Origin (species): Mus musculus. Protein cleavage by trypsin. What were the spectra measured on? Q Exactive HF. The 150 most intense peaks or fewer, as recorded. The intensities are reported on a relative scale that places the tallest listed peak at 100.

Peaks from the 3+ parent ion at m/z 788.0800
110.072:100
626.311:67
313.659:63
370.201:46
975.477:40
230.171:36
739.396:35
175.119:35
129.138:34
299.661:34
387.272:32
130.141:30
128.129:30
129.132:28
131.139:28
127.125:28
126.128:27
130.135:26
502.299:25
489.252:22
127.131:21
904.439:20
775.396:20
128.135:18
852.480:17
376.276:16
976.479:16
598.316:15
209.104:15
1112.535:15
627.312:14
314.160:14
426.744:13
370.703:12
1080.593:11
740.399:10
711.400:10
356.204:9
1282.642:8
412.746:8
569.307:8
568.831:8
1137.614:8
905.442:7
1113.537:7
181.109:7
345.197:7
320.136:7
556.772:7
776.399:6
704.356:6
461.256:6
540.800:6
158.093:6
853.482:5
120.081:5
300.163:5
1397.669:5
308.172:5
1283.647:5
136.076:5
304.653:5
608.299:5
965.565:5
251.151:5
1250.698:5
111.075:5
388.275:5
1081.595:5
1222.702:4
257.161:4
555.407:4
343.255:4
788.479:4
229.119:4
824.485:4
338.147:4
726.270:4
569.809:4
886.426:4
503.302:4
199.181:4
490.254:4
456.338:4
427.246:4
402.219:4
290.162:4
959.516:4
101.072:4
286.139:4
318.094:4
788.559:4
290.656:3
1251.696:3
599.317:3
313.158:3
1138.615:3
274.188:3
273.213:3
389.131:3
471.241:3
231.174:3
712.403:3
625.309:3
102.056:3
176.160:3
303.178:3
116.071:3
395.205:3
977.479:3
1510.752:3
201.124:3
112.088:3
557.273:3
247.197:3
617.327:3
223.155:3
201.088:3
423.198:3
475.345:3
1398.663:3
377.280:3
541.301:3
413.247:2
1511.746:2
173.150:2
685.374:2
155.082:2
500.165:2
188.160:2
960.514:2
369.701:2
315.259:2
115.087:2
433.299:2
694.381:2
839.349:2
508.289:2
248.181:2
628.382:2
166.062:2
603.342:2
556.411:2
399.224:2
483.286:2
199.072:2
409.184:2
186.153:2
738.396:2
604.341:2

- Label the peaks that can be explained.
  175.119 (y1 +R), 274.188 (y2 +V), 387.272 (y3 +L), 502.299 (y4 +D), 617.327 (y5 +D), 704.356 (y6 +S), 775.396 (y7 +A), 904.439 (y8 +E), 975.477 (y9 +A), 1112.535 (y10 +H), 556.772 (y10++), 1282.642 (y12 +GL), 1397.669 (y13 +D), 1510.752 (y14 +I), 345.197 (b1 +[+229.1629]-D), 402.219 (b2 +G), 489.252 (b3 +S), 626.311 (b4 +H), 313.659 (b4++), 739.396 (b5 +L), 370.201 (b5++), 852.480 (b6 +I), 426.744 (b6++), 965.565 (b7 +I), 483.286 (b7++), 1080.593 (b8 +D), 540.800 (b8++), 1137.614 (b9 +G), 569.307 (b9++), 1250.698 (b10 +L), 694.381 (b11++ +H), 158.093 (y1-NH3), 257.161 (y2-NH3), 886.426 (y8-H2O), 471.241 (b3-H2O), 608.299 (b4-H2O), 304.653 (b4-H2O++), 685.374 (b11-H2O++), 461.256 (a3), 598.316 (a4), 711.400 (a5), 824.485 (a6), 1222.702 (a10), 181.109 (internal HA-CO), 201.088 (internal AE), 201.124 (internal ID-CO), 209.104 (internal HA), 223.155 (internal HL-CO), 229.119 (internal ID), 251.151 (internal HL), 286.139 (internal IDG), 308.172 (internal GLH), 318.094 (internal SDD), 320.136 (internal HAE-H2O), 338.147 (internal HAE), 389.131 (internal ASDD), 395.205 (internal GSHL), 399.224 (internal IIDG), 409.184 (internal HAEA), 423.198 (internal DGLH), 102.056 (imm(E)), 110.072 (imm(H)), 112.088 (imm(R-NH3)), 230.171 (whole tag), 126.128 (reporter), 127.125 (reporter), 127.131 (reporter), 128.129 (reporter), 128.135 (reporter), 129.132 (reporter), 129.138 (reporter), 130.135 (reporter), 130.141 (reporter), 131.139 (reporter), 111.075 (imm(H) isotope), 231.174 (whole tag isotope), 314.160 (b4++ isotope), 370.703 (b5++ isotope), 388.275 (y3 isotope), 427.246 (b6++ isotope), 490.254 (b3 isotope), 503.302 (y4 isotope), 541.301 (b8++ isotope), 557.273 (y10++ isotope), 569.809 (b9++ isotope), 599.317 (a4 isotope), 627.312 (b4 isotope), 712.403 (a5 isotope), 740.399 (b5 isotope), 776.399 (y7 isotope), 853.482 (b6 isotope), 905.442 (y8 isotope), 976.479 (y9 isotope), 977.479 (y9 2nd isotope), 1081.595 (b8 isotope), 1113.537 (y10 isotope), 1138.615 (b9 isotope), 1251.696 (b10 isotope), 1283.647 (y12 isotope), 1398.663 (y13 isotope), 1511.746 (y14 isotope)

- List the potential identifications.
  [+229.1629]-DGSHLIIDGLHAEASDDLVR (prob. 99%)

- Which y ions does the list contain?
  y1, y2, y3, y4, y5, y6, y7, y8, y9, y10, y12, y13 and y14.

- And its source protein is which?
  Mitochondrial intermediate peptidase (Mipep, A6H611), residues 243 to 262.